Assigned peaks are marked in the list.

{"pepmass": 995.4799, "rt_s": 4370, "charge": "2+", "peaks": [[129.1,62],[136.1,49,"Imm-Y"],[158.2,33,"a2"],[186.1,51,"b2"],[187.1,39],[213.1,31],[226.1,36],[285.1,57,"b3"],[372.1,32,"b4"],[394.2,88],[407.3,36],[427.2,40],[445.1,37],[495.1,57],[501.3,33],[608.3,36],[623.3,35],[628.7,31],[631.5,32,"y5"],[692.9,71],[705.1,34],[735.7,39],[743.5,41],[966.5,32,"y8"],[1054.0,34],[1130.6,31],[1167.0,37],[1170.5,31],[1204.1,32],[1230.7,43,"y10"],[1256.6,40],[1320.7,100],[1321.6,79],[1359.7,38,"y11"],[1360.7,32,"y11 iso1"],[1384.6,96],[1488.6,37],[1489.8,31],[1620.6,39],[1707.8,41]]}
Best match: NAVSMQETYTAYLIETR (0.90)
Mods: none
Elemental formula: C86H136N22O30S
Bond coverage: 7 of 16

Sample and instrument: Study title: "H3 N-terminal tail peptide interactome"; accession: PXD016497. Derived from Xenopus laevis. The digest was prepared with trypsin. The measurements used Orbitrap Fusion as the mass spectrometer and HCD for fragmentation. Fragment m/z values are accurate only to about 0.5.